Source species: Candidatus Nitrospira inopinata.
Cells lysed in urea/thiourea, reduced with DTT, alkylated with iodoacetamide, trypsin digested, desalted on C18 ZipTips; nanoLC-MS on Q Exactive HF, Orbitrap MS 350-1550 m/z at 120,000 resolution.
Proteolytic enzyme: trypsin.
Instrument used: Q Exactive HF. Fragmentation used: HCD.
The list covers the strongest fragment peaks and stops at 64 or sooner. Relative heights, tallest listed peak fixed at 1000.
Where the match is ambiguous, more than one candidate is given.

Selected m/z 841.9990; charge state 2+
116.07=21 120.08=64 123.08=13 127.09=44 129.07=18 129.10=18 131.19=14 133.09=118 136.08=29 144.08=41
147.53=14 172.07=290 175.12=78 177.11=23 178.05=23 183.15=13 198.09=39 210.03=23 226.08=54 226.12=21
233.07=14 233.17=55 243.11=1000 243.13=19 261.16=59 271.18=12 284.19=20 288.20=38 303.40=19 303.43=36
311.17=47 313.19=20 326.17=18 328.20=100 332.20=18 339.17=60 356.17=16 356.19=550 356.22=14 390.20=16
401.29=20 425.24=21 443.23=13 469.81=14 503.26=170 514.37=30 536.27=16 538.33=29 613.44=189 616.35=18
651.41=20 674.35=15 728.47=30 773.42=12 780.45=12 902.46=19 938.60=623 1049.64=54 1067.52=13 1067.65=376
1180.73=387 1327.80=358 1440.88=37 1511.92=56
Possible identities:
1. [+43.0058]-QALFIEPLDVLILR, 0.90
Chemical formula: C79H131N19O21
Precursor mass error: +4.0 ppm
Matched intensity: 87%
Cleavages seen: 12 of 13
Source protein: CRISPR-associated protein (Cas_Cmr3) (NITINOP_1044, A0A0S4KNJ0)
Protein's organism: Candidatus Nitrospira
Order taken from the database: P7-L8
Identified fragments: 120.08 -> imm. F, 144.08 -> a1, 172.07 -> b1, 175.12 -> y1, 226.08 -> b2-NH3, 233.17 -> LF-CO internal, 243.11 -> b2, 243.13 -> IE internal, 261.16 -> LF internal, 271.18 -> y2-NH3, 288.20 -> y2, 326.17 -> PLD internal, 328.20 -> a3, 332.20 -> ALF internal, 339.17 -> b3-NH3, 356.19 -> b3, 390.20 -> FIE internal, 401.29 -> y3, 425.24 -> PLDV internal, 469.81 -> y8^2, 503.26 -> b4, 514.37 -> y4, 538.33 -> PLDVL internal, 613.44 -> y5, 616.35 -> b5, 651.41 -> PLDVLI internal, 728.47 -> y6, 938.60 -> y8, 1049.64 -> y9-H2O, 1067.65 -> y9, 1180.73 -> y10, 1327.80 -> y11, 1440.88 -> y12, 1511.92 -> y13